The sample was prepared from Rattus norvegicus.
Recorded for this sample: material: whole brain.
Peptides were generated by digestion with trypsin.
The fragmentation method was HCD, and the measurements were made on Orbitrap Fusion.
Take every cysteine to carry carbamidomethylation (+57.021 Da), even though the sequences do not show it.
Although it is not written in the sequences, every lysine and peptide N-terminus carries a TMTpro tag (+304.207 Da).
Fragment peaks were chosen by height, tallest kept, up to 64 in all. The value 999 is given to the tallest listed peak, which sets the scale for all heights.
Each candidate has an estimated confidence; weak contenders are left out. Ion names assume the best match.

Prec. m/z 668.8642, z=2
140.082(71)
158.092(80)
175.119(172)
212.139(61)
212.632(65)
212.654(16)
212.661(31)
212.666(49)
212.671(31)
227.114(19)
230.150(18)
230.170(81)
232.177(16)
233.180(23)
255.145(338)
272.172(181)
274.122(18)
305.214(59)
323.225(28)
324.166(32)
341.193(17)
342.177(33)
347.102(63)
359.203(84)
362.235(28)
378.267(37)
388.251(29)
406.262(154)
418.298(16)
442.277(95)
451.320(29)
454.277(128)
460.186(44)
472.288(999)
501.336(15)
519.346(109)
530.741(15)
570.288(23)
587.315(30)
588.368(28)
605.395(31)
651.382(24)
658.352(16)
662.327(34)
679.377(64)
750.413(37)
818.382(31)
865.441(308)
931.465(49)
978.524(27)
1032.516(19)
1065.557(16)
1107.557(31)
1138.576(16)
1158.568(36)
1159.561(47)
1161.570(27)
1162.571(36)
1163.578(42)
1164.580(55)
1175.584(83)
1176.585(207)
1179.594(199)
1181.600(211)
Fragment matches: y1 = 175.119, y2 = 272.172, y3 = 359.203, y4 = 472.288, y5 = 587.315, y6 = 658.352, y7 = 818.382, y8 = 931.465, b1 = 406.262, b2 = 519.346, b3 = 679.377, b4 = 750.413, b5 = 865.441, b6 = 978.524, b7 = 1065.557, y1-NH3 = 158.092, y2-NH3 = 255.145, y3-H2O = 341.193, y3-NH3 = 342.177, y4-H2O = 454.277, y5-NH3 = 570.288, b2-H2O = 501.336, a1 = 378.267, a3 = 651.382, LC internal = 274.122, CAD internal = 347.102, LCAD internal = 460.186, intact tag = 305.214
What it could be: {"TLCADLSPR": 0.99}
Formula: C50[13C]7H98N14[15N]2O18S
Calculated mass: 1335.7141 Da
Bonds covered: 8 of 8
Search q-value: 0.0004
Source protein: Xaa-Pro aminopeptidase 1 (Xpnpep1, O54975)
Location: 277-285
Organism: Rattus norvegicus
Precursor neutral mass: 1335.714 Da
Order taken from the database: none